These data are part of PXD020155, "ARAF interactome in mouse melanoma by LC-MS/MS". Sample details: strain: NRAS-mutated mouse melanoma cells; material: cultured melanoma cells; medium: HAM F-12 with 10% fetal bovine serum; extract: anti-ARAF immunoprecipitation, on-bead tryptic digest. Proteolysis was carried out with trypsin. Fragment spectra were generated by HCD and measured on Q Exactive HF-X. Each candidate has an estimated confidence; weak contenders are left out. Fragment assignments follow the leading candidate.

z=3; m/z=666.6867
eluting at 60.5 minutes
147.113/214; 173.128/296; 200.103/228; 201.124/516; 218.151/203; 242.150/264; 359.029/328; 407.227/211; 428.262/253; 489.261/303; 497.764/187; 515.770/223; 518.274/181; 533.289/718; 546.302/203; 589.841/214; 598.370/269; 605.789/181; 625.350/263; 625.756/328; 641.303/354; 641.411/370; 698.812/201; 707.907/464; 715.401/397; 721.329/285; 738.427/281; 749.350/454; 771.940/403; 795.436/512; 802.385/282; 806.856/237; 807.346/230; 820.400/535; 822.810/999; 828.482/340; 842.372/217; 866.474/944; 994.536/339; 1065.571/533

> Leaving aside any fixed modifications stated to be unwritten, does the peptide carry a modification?
Yes, the peptide is modified: trioxidation on C7.

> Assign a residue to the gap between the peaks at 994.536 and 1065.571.
The gap amounts to 71.035; the matching residue is alanine (A) at residue mass 71.037.

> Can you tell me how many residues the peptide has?
The peptide has 18 residues.

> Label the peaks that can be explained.
147.113 [y1 +K], 795.436 [y6], 866.474 [y7 +A], 994.536 [y8 +Q], 1065.571 [y9 +A], 533.289 [y9 2+], 625.350 [y11 2+ +AI], 428.262 [b4], 598.370 [b6 +GL], 820.400 [b8 +C[Trioxidation]A], 489.261 [y8-NH3 2+], 802.385 [b8-H2O], 173.128 [SL-CO internal], 200.103 [AQ internal], 201.124 [SL internal]

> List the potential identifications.
VATRGLC[Trioxidation]AIAQAESLRYK (confidence 90%)

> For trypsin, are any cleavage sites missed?
Missed after R4 and R16; count 2.

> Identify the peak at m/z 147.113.
The signal at m/z 147.113 corresponds to y1, namely the last residue (K), charge 1+.